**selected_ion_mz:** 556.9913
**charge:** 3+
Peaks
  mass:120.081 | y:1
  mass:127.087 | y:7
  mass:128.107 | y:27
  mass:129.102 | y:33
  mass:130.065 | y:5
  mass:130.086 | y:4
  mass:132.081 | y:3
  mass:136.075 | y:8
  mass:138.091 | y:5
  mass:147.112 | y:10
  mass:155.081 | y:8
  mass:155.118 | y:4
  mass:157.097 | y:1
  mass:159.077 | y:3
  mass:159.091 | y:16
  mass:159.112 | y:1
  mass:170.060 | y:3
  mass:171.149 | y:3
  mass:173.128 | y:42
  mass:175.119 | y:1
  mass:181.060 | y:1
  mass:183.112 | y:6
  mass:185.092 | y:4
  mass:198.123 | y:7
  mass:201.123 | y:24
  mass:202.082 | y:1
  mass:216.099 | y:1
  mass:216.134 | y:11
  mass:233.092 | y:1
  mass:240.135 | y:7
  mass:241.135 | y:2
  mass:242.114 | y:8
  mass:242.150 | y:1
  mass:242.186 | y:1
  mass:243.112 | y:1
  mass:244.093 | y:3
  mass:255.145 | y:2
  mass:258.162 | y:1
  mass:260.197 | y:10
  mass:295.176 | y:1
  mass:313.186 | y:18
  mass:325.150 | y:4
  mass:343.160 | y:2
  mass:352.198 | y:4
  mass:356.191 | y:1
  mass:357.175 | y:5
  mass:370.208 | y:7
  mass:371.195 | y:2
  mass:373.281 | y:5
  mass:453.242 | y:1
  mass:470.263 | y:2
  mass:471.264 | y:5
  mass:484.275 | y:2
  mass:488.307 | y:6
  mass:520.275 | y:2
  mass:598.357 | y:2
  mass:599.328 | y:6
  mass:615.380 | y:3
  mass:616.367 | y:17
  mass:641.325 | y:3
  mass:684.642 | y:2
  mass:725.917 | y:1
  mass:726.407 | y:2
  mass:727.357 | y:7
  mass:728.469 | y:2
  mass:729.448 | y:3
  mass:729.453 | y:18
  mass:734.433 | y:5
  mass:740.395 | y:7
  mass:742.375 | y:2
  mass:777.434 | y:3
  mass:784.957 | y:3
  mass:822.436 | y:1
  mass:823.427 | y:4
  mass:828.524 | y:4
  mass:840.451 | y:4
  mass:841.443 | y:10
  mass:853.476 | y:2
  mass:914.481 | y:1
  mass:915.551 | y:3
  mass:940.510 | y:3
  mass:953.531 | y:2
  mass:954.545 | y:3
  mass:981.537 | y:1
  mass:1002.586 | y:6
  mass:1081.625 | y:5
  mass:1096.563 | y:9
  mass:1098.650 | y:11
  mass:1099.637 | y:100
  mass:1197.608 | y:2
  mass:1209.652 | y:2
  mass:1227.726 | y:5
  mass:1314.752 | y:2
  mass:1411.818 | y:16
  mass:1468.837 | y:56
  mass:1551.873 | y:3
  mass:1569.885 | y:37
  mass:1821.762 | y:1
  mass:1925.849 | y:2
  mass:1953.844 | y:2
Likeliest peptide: VTGPSKPSSVIQN(+0.98)IIK, 0.98
PTMs: deamidation on N13; Chemical formula: C74H129N19O24; Calculated mass: 1667.9458 Da; Cleavages seen: 15 of 15; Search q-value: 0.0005; Protein's organism: Flavobacterium johnsoniae; Observed mass: 1667.952 Da; Stretches of unproven order: none
Fragment annotation:
147.112: y1
260.197: y2
373.281: y3
488.307: y4
616.367: y5
729.448: y6
828.524: y7
915.551: y8
1002.586: y9
1099.637: y10
1227.726: y11
1314.752: y12
1411.818: y13
1468.837: y14
1569.885: y15
201.123: b2
841.443: b9
940.510: b10
129.102: y1-H2O
130.086: y1-NH3
242.186: y2-H2O
1081.625: y10-H2O
725.917: y14-H2O^2
726.407: y14-NH3^2
1551.873: y15-H2O
183.112: b2-H2O
240.135: b3-H2O
823.427: b9-H2O
173.128: a2
127.087: GP-CO internal
155.081: GP internal
157.097: PS-CO internal
159.077: TG internal
185.092: PS internal
198.123: SK-H2O internal
216.099: QN(+0.98)-CO internal
216.134: SK internal
242.114: GPS internal
242.150: IQ internal
244.093: QN(+0.98) internal
295.176: PSK-H2O internal
313.186: PSK internal
343.160: TGPS internal
357.175: IQN(+0.98) internal
370.208: GPSK internal
371.195: PSSV internal
470.263: IQN(+0.98)I internal
484.275: PSSVI internal

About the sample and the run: The biological material was derived from Flavobacterium johnsoniae. The sample: strain: CJ1827 (streptomycin-resistant derivative of ATCC 17061); material: cell lysate; medium: Casitone Yeast Extract (CYE); extract: anti-GFP co-immunoprecipitation after DSSO cross-linking. For digestion, trypsin was used. These spectra were measured on Q Exactive Plus. Fragment peaks have been charge-reduced to 1+ wherever their charge could be determined.